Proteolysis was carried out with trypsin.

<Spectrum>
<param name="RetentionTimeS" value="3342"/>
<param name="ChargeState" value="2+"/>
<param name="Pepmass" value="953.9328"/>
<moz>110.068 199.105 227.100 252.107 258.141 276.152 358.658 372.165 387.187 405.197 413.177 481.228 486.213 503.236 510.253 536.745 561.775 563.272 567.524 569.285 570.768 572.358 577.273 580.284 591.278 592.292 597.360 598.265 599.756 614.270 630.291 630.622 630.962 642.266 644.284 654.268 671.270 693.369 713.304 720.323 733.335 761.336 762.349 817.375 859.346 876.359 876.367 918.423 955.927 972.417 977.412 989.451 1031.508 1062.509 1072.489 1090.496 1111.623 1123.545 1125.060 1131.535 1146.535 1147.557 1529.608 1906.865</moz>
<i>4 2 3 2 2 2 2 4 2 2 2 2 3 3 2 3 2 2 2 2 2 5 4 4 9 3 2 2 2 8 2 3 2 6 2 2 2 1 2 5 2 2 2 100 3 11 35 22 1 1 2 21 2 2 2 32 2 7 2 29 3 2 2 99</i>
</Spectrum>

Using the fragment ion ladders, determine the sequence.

The precursor at m/z 953.9328, charge 2+, has a neutral mass of 1905.851 Da.

y ions read from the C-terminal end; the starting point is water plus a proton (19.018):
y2 276.152: +257.134 = a gap that fits A + W, or E + K, or R + T (order open)
y3 405.197: +129.045 = E
y4 591.278: +186.081 = W
y5 720.323: +129.045 = E
y6 817.375: +97.052 = P
y7 918.423: +101.048 = T
y8 1031.508: +113.085 = L/I
y9 1146.535: +115.027 = D
How far from the last y ion to MH+? 760.32 = a gap of unknown composition

From a start of one proton (1.007), the b ions read from the N-terminal end:
b? 372.165: +371.158 = a gap of unknown composition
b? 486.213: +114.048 = N
b? 614.270: +128.057 = Q
b? 761.336: +147.066 = F
b? 876.367: +115.031 = D
b? 989.451: +113.084 = L/I
b? 1090.496: +101.045 = T

These singly charged ions give only part of the sequence: [gap 371.158]NQFDLTPEWE[gap 257.134]. Leu and Ile weigh the same, so both are written L.

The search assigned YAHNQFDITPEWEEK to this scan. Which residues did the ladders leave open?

YAH weighs 371.159, for the gap of 371.158.
EK weighs 257.138, for the gap of 257.134.
Its calculated mass is 1905.853 Da, and the precursor gives 1905.851.

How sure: 0.99
Fragment assignments: 276.152: y2 | 405.197: y3 | 591.278: y4 | 720.323: y5 | 817.375: y6 | 918.423: y7 | 1031.508: y8 | 1146.535: y9 | 372.165: b3 | 486.213: b4 | 614.270: b5 | 761.336: b6 | 876.367: b7 | 989.451: b8 | 1090.496: b9 | 387.187: y3-H2O | 859.346: b7-NH3 | 972.417: b8-NH3 | 1072.489: b9-H2O | 536.745: b9-H2O(2+) | 1062.509: a9 | 1906.865: p | 252.107: int(HN) | 671.270: int(PEWEE)